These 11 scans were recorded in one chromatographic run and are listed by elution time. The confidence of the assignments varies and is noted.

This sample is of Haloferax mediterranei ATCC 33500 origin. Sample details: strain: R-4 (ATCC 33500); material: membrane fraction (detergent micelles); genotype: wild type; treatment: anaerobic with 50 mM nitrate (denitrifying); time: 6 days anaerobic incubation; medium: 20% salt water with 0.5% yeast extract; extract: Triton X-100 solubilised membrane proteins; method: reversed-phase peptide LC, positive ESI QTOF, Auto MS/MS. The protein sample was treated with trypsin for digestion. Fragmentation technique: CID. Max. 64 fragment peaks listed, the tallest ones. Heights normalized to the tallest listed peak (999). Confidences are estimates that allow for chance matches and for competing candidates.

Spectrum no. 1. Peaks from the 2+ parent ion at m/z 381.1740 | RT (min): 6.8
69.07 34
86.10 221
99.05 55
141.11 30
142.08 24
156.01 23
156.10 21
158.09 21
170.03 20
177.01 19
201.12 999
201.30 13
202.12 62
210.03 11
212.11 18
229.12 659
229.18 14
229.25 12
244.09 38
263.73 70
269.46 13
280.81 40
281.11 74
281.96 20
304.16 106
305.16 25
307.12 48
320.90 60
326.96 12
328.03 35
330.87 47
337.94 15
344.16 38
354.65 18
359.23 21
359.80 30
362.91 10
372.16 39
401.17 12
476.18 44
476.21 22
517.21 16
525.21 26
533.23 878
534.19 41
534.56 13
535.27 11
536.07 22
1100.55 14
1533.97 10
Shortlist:
1) DIGGDER (55%)
Observed mass: 760.333 Da
Ions assigned:
m/z 201.12: a(2)
m/z 533.23: y(5)
m/z 229.12: b(2)
m/z 86.10: immonium L/I
m/z 304.16: y(2)
m/z 372.16: prec-H2O^2
m/z 476.21: y(4)
m/z 158.09: y(1)-NH3

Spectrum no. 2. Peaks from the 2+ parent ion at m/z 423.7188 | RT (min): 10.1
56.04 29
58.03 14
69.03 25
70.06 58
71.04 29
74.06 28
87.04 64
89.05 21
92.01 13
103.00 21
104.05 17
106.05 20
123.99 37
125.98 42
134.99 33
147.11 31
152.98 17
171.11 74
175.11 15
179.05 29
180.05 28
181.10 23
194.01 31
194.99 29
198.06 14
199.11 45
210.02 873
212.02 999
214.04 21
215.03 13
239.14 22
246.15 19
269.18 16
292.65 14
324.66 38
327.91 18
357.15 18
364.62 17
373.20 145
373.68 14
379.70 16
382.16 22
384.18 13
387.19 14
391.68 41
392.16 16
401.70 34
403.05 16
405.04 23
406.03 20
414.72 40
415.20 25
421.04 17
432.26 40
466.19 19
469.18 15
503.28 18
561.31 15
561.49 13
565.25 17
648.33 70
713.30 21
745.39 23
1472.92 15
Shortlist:
1) TPSESVAR (95%)
Chemical formula: C34H59N11O14; Share of listed intensity explained: 16%; Observed mass: 845.423 Da
Ions assigned:
m/z 373.20: y(7)^2
m/z 648.33: y(6)
m/z 70.06: immonium P
m/z 199.11: b(2)
m/z 432.26: y(4)
m/z 414.72: prec-H2O^2
m/z 324.66: y(6)^2
m/z 74.06: immonium T
m/z 415.20: prec-NH3^2
m/z 181.10: b(2)-H2O
m/z 745.39: y(7)
m/z 246.15: y(2)
m/z 561.31: y(5)

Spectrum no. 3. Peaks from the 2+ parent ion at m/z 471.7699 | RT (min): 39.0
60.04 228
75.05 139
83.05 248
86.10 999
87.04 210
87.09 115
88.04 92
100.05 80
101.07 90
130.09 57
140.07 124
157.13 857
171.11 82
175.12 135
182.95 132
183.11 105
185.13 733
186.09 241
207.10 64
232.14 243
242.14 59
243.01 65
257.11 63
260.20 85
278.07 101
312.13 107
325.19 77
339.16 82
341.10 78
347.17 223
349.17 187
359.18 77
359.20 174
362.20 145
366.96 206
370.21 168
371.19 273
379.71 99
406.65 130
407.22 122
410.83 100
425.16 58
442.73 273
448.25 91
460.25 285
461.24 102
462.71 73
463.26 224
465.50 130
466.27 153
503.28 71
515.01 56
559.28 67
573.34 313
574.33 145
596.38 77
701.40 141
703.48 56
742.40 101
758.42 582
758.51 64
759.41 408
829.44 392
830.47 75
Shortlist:
1) IAGQLLDGR (99%)
Chemical formula: C40H71N13O13; Share of listed intensity explained: 54%; Observed mass: 941.525 Da
Ions assigned:
m/z 86.10: immonium L/I
m/z 157.13: a(2)
m/z 185.13: b(2)
m/z 758.42: y(7)
m/z 829.44: y(8)
m/z 573.34: y(5)
m/z 460.25: y(4)
m/z 371.19: y(7)-NH3^2
m/z 232.14: y(2)
m/z 186.09: int GQ
m/z 463.26: prec-NH3^2
m/z 347.17: y(3)
m/z 370.21: b(4)
m/z 466.27: b(5)-NH3
m/z 701.40: y(6)
m/z 175.12: y(1)
m/z 379.71: y(7)^2
m/z 88.04: immonium D
m/z 596.38: b(6)

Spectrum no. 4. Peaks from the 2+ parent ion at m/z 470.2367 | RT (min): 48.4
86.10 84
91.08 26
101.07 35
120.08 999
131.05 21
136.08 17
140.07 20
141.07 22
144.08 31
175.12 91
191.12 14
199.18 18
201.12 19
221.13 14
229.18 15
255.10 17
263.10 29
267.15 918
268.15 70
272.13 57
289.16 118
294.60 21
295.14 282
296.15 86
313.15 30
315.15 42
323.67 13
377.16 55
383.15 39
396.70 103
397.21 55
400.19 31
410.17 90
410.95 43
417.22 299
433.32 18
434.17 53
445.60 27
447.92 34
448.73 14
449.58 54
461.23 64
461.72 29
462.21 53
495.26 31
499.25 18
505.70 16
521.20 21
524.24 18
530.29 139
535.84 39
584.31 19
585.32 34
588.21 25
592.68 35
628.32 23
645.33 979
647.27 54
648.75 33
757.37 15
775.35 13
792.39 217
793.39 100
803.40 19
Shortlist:
1) FFDIQNR (99%)
Chemical formula: C43H62N12O12; Share of listed intensity explained: 73%; Observed mass: 938.459 Da
Ions assigned:
m/z 120.08: immonium F
m/z 645.33: y(5)
m/z 267.15: a(2)
m/z 417.22: y(3)
m/z 295.14: b(2)
m/z 792.39: y(6)
m/z 289.16: y(2)
m/z 396.70: y(6)^2
m/z 175.12: y(1)
m/z 410.17: b(3)
m/z 86.10: immonium L/I
m/z 461.23: prec-H2O^2
m/z 101.07: immonium Q
m/z 400.19: y(3)-NH3
m/z 263.10: int FD
m/z 461.72: prec-NH3^2

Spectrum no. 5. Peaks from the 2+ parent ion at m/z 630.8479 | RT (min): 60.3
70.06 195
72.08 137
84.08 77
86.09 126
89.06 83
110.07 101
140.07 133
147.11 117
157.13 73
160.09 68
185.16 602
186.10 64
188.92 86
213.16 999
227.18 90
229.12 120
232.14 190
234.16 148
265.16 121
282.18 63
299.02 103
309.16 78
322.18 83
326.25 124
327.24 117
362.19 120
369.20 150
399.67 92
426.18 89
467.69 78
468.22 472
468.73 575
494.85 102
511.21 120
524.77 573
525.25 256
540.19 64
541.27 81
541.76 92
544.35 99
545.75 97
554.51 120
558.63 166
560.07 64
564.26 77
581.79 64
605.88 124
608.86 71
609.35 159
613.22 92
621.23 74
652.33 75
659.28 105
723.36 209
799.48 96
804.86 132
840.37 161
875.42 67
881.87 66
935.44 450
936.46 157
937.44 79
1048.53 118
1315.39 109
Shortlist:
1) VILPDAPWHGR (90%)
Chemical formula: C59H89N17O14; Share of listed intensity explained: 47%; Observed mass: 1259.681 Da
Ions assigned:
m/z 213.16: b(2)
m/z 185.16: a(2)
m/z 524.77: y(9)^2
m/z 468.22: y(8)^2
m/z 935.44: y(8)
m/z 723.36: y(6)
m/z 70.06: immonium P
m/z 232.14: y(2)
m/z 609.35: b(6)
m/z 369.20: y(3)
m/z 72.08: immonium V
m/z 326.25: b(3)
m/z 362.19: y(6)^2
m/z 1048.53: y(9)
m/z 110.07: immonium H
m/z 652.33: y(5)

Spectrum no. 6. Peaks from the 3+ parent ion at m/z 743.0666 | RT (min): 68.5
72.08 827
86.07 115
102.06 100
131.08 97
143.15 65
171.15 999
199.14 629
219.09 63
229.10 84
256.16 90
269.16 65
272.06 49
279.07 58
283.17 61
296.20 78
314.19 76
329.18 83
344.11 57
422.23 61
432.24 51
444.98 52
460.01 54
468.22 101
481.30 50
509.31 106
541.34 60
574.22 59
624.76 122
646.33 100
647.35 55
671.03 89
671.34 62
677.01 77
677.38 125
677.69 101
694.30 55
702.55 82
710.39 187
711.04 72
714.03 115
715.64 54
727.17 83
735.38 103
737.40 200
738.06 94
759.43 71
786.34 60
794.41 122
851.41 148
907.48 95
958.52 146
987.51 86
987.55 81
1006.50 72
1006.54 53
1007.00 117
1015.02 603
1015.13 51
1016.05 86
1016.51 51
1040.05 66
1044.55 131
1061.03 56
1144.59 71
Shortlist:
1) VVGGTINNSELVEGVIVDKER (60%)
Observed mass: 2226.178 Da
Ions assigned:
m/z 171.15: a(2)
m/z 72.08: immonium V
m/z 199.14: b(2)
m/z 1015.02: y(19)^2
m/z 737.40: prec-NH3^3
m/z 1044.55: y(9)
m/z 509.31: b(6)-H2O
m/z 102.06: immonium E
m/z 907.48: y(16)^2
m/z 256.16: b(3)
m/z 329.18: int TIN
m/z 759.43: y(6)
m/z 1006.54: y(19)-NH3^2

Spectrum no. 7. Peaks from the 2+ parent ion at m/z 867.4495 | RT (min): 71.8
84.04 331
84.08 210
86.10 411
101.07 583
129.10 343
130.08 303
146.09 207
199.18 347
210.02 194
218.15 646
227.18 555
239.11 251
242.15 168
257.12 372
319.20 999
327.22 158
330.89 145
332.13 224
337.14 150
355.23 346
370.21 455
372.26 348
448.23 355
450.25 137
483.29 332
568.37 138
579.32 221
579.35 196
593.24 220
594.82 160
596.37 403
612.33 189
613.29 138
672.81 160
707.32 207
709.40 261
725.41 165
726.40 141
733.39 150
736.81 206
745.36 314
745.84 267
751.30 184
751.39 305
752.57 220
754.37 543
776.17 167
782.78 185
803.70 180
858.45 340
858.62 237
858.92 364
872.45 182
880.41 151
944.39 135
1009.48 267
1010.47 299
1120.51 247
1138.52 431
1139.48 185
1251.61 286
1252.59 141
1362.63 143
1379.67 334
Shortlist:
1) LLQQLEEEGFVETAK (99%)
Chemical formula: C77H124N18O27; Share of listed intensity explained: 55%; Observed mass: 1732.884 Da
Ions assigned:
m/z 319.20: y(3)
m/z 101.07: immonium Q
m/z 227.18: b(2)
m/z 754.37: y(13)^2
m/z 370.21: int LQQ
m/z 1138.52: y(10)
m/z 86.10: immonium L/I
m/z 596.37: b(5)
m/z 257.12: int QQ
m/z 448.23: y(4)
m/z 199.18: a(2)
m/z 129.10: y(1)-H2O
m/z 858.45: prec-H2O^2
m/z 1379.67: y(12)
m/z 483.29: b(4)
m/z 84.04: immonium E-H2O
m/z 745.36: y(13)-H2O^2
m/z 751.39: y(7)
m/z 1251.61: y(11)
m/z 1009.48: y(9)
m/z 745.84: y(13)-NH3^2
m/z 1120.51: y(10)-H2O
m/z 579.35: b(5)-NH3
m/z 242.15: int LQ
m/z 725.41: b(6)
m/z 733.39: y(7)-H2O
m/z 1362.63: y(12)-NH3

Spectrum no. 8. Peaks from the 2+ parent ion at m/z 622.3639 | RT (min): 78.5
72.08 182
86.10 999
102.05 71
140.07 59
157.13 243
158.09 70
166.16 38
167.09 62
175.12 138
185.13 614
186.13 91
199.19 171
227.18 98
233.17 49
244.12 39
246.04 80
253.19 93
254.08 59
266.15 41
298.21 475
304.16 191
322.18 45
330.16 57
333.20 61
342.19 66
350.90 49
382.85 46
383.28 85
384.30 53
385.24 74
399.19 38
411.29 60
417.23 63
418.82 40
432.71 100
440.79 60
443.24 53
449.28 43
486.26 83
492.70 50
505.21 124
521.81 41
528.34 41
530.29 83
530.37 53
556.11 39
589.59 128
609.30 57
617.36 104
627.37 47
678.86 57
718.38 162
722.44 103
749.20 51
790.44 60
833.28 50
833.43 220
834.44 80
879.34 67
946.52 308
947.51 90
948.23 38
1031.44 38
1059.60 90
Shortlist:
1) AIILDTLSIER (99%)
Chemical formula: C55H98N14O18; Share of listed intensity explained: 53%; Observed mass: 1242.713 Da
Ions assigned:
m/z 86.10: immonium L/I
m/z 185.13: b(2)
m/z 298.21: b(3)
m/z 946.52: y(8)
m/z 157.13: a(2)
m/z 833.43: y(7)
m/z 304.16: y(2)
m/z 175.12: y(1)
m/z 617.36: y(5)
m/z 722.44: b(7)-H2O
m/z 227.18: int II
m/z 1059.60: y(9)
m/z 486.26: y(4)-H2O
m/z 411.29: b(4)
m/z 627.37: b(6)

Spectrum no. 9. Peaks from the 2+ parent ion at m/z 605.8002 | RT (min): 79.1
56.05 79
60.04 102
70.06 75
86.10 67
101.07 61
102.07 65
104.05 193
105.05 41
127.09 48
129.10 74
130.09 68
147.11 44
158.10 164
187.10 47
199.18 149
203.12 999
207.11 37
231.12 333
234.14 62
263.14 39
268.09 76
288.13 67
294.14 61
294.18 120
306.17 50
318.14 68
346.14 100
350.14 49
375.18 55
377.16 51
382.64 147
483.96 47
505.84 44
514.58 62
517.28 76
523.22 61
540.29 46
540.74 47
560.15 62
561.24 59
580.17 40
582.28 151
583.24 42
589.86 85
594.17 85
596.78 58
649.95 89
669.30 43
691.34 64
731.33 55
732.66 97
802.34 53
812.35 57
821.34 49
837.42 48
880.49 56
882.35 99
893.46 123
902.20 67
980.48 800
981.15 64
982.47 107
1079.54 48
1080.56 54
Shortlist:
1) MVSGWDQIFK (99%)
Chemical formula: C56H83N13O15S; Share of listed intensity explained: 49%; Observed mass: 1209.586 Da
Ions assigned:
m/z 203.12: a(2)
m/z 980.48: y(8)
m/z 231.12: b(2)
m/z 104.05: immonium M
m/z 893.46: y(7)
m/z 294.18: y(2)
m/z 60.04: immonium S
m/z 318.14: b(3)
m/z 130.09: y(1)-NH3
m/z 86.10: immonium L/I
m/z 101.07: immonium Q
m/z 561.24: b(5)
m/z 375.18: b(4)
m/z 1079.54: y(9)
m/z 540.29: y(9)^2
m/z 147.11: y(1)
m/z 105.05: immonium M 13C

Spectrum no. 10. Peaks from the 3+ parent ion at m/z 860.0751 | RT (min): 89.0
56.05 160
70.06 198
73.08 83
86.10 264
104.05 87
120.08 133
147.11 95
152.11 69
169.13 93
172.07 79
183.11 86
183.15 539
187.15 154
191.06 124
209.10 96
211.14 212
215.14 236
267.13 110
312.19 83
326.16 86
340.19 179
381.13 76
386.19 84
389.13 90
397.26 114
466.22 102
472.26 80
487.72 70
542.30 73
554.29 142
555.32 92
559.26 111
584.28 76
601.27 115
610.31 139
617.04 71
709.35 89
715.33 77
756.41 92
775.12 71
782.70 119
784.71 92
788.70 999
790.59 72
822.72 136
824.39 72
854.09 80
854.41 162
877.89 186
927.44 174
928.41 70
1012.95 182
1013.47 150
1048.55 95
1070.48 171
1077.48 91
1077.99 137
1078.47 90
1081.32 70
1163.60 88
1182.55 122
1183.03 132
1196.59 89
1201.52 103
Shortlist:
1) LTPIEGNVPDLIDMPEGC[+57.0215]HFAPR (90%)
Chemical formula: C113H176N30O35S2; Share of listed intensity explained: 47%; Observed mass: 2577.203 Da
Ions assigned:
m/z 788.70: y(21)^3
m/z 86.10: immonium L/I
m/z 215.14: b(2)
m/z 70.06: immonium P
m/z 877.89: y(15)^2
m/z 1012.95: y(18)^2
m/z 340.19: int PIE
m/z 927.44: y(16)^2
m/z 1070.48: y(9)
m/z 854.41: prec-NH3^3
m/z 187.15: a(2)
m/z 610.31: y(5)-NH3
m/z 1077.99: y(19)^2 13C
m/z 120.08: immonium F
m/z 1182.55: y(21)^2
m/z 601.27: y(10)^2
m/z 1201.52: y(10)
m/z 1077.48: y(19)^2
m/z 104.05: immonium M
m/z 312.19: b(3)
m/z 854.09: prec-H2O^3
m/z 715.33: y(12)^2

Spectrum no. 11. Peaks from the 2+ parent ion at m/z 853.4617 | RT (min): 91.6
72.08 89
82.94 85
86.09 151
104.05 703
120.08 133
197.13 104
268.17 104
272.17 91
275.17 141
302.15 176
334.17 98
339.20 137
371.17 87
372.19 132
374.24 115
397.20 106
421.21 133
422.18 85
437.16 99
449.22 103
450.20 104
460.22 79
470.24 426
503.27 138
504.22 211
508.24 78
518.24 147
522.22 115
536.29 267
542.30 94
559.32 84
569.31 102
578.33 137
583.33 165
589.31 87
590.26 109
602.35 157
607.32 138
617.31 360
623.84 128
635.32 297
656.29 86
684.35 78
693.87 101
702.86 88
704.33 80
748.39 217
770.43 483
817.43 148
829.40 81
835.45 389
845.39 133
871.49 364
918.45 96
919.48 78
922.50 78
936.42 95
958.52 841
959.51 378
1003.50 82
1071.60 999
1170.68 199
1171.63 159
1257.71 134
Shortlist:
1) LGMFSVISTPAVEVAGK (99%)
Chemical formula: C77H128N18O23S; Share of listed intensity explained: 57%; Observed mass: 1704.909 Da
Ions assigned:
m/z 1071.60: y(11)
m/z 958.52: y(10)
m/z 104.05: immonium M
m/z 770.43: y(8)
m/z 835.45: b(8)
m/z 871.49: y(9)
m/z 617.31: b(6)-H2O
m/z 635.32: b(6)
m/z 748.39: b(7)
m/z 1170.68: y(12)
m/z 302.15: b(3)
m/z 602.35: y(6)
m/z 817.43: b(8)-H2O
m/z 518.24: b(5)-H2O
m/z 275.17: y(3)
m/z 503.27: y(5)
m/z 1257.71: y(13)
m/z 120.08: immonium F
m/z 374.24: y(4)
m/z 268.17: int PAV
m/z 449.22: b(4)
m/z 693.87: y(14)-H2O^2
m/z 334.17: int FSV
m/z 72.08: immonium V